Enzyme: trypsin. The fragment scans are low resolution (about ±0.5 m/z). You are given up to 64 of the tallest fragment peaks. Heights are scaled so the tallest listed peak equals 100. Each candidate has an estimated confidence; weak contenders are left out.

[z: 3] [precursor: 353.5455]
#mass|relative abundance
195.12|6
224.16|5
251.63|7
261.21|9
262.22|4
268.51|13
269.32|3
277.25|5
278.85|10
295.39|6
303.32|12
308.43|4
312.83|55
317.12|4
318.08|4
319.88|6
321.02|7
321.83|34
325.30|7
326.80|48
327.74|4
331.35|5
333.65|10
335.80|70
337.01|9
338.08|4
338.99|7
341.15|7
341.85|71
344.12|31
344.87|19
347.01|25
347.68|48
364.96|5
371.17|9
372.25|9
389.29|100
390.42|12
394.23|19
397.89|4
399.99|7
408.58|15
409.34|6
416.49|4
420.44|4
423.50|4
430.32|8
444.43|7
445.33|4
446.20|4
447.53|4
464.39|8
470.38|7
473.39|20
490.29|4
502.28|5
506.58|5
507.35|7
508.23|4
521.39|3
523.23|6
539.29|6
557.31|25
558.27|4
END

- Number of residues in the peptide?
  Residues: 9.

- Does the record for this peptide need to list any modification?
  No modifications to list.

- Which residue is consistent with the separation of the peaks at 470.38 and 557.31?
  The gap equals 86.93 and corresponds to serine (S), which has a residue mass of 87.03.

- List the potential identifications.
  {"KIIDSLQNK": "90%"}

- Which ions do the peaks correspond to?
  [(261.21, "y2+"), (335.80, "b6++"), (347.68, "precursor-H2O+++"), (371.17, "y3-H2O+"), (389.29, "y3+"), (390.42, "y3+ 13C"), (470.38, "b4+"), (502.28, "y4+"), (557.31, "b5+"), (558.27, "b5+ 13C")]

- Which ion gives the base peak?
  Peak m/z 389.29 -> y3+: the last 3 residues (QNK), charge 1+.

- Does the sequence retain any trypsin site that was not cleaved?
  1 left uncut: after K1.